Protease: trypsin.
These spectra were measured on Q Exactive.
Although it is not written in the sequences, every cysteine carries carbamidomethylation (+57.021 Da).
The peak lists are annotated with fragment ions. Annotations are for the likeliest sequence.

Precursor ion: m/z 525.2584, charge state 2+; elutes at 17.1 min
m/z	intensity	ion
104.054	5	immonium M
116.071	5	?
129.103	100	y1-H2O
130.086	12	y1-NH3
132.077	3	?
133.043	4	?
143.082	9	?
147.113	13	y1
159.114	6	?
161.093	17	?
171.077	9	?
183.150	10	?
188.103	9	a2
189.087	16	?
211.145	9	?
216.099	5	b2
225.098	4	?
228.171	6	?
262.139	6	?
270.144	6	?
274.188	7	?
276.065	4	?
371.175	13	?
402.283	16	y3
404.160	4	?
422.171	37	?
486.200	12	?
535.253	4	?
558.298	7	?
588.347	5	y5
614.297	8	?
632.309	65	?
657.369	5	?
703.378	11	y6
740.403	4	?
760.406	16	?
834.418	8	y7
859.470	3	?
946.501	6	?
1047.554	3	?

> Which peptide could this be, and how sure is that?
NTMDADVRK (99%)
Looks chimeric with: TSVKPICDK, 2+, precursor 524.28. Ions: 189.087 (b2); 262.139 (y2); 422.171 (y3); 535.253 (y4); 632.309 (y5); 760.406 (y6); 859.470 (y7); 946.501 (y8)